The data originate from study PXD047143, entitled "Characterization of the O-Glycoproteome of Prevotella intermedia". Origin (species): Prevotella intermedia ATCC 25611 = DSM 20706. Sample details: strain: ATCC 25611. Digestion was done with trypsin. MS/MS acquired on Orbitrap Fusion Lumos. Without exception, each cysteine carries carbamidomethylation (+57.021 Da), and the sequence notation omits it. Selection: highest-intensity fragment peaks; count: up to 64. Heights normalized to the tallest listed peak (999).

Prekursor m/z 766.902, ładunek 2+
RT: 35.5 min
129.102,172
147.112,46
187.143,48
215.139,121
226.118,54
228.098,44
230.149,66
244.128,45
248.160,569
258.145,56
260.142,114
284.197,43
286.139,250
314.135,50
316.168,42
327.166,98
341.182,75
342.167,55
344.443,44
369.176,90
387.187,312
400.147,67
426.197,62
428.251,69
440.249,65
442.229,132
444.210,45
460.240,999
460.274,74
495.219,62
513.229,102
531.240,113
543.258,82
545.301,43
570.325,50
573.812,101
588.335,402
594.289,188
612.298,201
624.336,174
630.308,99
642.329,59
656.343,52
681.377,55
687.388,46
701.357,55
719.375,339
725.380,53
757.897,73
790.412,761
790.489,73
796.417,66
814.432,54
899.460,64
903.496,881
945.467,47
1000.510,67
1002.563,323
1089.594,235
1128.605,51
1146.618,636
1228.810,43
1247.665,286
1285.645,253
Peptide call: GDLTGSVLAMKPDTK (99%)
Modifications: none; Elemental formula: C65H113N17O23S; Monoisotopic mass: 1531.7916 Da; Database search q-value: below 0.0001; Neutral mass: 1531.789 Da; Stretches of unproven order: G1-L3, P12-D13
Marked peaks: 129.102 y1-18; 147.112 y1; 187.143 internal LT-28; 215.139 internal LT; 226.118 internal GSV-18; 230.149 y2-18; 244.128 internal GSV; 248.160 y2; 258.145 a3; 260.142 internal MK; 284.197 internal VLA; 286.139 b3; 314.135 internal PDT; 316.168 internal LAM; 341.182 internal KPD; 369.176 b4-18; 387.187 b4; 426.197 b5-18; 442.229 y4-18; 444.210 b5; 460.240 y4; 513.229 b6-18; 531.240 b6; 545.301 y10^2; 570.325 y5-18; 573.812 y11^2; 588.335 y5; 612.298 b7-18; 624.336 y12^2; 630.308 b7; 719.375 y6; 725.380 b8-18; 757.897 prec-18^2; 790.412 y7; 796.417 b9-18; 814.432 b9; 903.496 y8; 945.467 b10; 1002.563 y9; 1089.594 y10; 1128.605 y11-18; 1146.618 y11; 1247.665 y12; 1285.645 b13